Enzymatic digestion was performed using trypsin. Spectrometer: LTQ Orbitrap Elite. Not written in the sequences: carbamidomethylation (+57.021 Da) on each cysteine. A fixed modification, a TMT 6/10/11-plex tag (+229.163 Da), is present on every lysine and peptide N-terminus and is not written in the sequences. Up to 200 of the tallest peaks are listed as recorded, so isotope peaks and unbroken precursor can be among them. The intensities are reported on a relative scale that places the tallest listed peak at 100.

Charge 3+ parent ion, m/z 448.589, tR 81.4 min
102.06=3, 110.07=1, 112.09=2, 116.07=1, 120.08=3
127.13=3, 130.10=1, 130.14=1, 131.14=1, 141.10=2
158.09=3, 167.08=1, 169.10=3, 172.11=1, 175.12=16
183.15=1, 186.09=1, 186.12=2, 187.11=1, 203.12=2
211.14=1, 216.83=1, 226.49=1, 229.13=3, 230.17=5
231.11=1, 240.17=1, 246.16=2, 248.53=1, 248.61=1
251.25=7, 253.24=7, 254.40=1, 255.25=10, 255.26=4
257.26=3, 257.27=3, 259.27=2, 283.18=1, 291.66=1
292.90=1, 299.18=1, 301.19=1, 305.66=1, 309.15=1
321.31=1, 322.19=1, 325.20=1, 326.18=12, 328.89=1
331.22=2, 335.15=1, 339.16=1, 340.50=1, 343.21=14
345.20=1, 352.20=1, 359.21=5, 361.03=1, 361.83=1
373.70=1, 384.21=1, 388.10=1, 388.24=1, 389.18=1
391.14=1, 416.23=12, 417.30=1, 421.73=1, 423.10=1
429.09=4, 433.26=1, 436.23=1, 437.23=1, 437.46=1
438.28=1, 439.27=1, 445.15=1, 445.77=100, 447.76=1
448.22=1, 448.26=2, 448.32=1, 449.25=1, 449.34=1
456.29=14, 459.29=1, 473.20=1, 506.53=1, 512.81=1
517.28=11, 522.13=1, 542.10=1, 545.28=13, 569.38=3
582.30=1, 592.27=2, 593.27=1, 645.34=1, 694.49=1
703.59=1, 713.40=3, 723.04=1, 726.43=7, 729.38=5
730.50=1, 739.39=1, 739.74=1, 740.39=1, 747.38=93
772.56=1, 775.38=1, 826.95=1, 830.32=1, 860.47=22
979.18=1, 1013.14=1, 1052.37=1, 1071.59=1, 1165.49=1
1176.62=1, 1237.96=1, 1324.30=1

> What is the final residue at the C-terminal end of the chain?
It is arginine (R).

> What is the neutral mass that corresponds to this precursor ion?
The neutral mass is 1342.745 Da, from (m/z − 1.00728) × 3.

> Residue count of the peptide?
The peptide has 11 residues.

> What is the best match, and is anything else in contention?
ASNLESGIPAR
Estimated probability: 0.99

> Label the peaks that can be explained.
imm. E	102.06
imm. R-NH3	112.09
reporter ion	127.13
reporter ion	130.14
reporter ion	131.14
y1-NH3	158.09
y3(2+)	172.11
y1	175.12
y2-NH3	229.13
tag ion	230.17
y2	246.16
y3-H2O	325.20
y3-NH3	326.18
y3	343.21
b2	388.24
y4-H2O	438.28
y4-NH3	439.27
y4	456.29

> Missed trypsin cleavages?
None present.

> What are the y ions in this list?
y1, y2, y3 and y4.